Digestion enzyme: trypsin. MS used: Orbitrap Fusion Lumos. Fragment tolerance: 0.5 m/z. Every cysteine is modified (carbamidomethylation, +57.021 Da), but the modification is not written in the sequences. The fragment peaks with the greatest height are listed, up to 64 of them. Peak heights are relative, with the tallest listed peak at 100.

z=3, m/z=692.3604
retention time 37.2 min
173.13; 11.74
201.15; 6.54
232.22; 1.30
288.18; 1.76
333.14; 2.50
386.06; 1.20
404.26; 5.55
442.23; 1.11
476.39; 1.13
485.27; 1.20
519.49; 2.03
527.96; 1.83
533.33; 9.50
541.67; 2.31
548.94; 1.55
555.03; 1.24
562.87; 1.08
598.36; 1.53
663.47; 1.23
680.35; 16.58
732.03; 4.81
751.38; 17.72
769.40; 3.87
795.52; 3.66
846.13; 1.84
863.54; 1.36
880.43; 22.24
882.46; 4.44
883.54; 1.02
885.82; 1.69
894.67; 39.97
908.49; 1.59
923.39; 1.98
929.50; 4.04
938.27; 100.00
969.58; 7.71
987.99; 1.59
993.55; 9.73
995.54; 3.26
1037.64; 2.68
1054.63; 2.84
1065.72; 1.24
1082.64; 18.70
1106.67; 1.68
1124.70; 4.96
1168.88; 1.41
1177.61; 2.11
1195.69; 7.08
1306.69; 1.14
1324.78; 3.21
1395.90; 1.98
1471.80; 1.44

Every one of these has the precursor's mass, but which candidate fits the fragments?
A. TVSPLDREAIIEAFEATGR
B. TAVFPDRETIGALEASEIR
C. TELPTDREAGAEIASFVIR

A (TVSPLDREAIIEAFEATGR). b and y ions matched in the spectrum: 27 for A, 5 for B and 4 for C.

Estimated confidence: near certain, 99%
Annotated peaks: 173.13 is a2, 201.15 is b2, 288.18 is b3, 333.14 is y3, 404.26 is y4, 533.33 is y5, 541.67 is b10 2+, 680.35 is y6, 732.03 is y13 2+, 751.38 is y7, 769.40 is b7, 880.43 is y8, 894.67 is y16 2+, 938.27 is y17 2+, 969.58 is b9, 993.55 is y9, 1054.63 is a10, 1082.64 is b10, 1177.61 is y11, 1195.69 is b11, 1324.78 is b12